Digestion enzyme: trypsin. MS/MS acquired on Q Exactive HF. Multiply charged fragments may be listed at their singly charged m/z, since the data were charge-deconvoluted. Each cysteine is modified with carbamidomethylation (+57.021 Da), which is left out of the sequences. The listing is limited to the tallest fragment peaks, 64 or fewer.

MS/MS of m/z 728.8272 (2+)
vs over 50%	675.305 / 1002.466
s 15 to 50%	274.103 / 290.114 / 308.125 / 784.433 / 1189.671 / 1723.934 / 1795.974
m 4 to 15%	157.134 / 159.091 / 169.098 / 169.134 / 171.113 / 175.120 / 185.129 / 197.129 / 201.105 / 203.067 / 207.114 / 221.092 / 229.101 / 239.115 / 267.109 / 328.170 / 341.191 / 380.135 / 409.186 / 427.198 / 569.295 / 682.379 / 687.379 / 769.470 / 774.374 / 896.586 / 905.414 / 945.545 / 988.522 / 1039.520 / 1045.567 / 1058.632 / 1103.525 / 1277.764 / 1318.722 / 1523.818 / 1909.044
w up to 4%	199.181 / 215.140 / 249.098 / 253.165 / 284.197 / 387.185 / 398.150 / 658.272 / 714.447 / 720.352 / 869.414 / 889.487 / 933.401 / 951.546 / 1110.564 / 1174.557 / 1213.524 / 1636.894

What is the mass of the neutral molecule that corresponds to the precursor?
1455.640 Da, where the mass equals 2 times (m/z − 1.00728).

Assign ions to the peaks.
1002.466 y8 | 675.305 y5 | 308.125 b3 | 290.114 b3-H2O | 774.374 y6 | 229.101 PM internal | 221.092 b2 | 905.414 y7 | 175.120 y1 | 328.170 PMV internal | 201.105 PM-CO internal | 159.091 imm(W) | 197.129 VP internal | 169.134 VP-CO internal | 658.272 y5-NH3

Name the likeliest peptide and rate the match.
YGSFPMVPWCGR (0.99)

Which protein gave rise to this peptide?
Aldose 1-epimerase (SRIMR7_20785, A0ABY3Z3Q1), residues 50 to 61.

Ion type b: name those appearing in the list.
b2 and b3.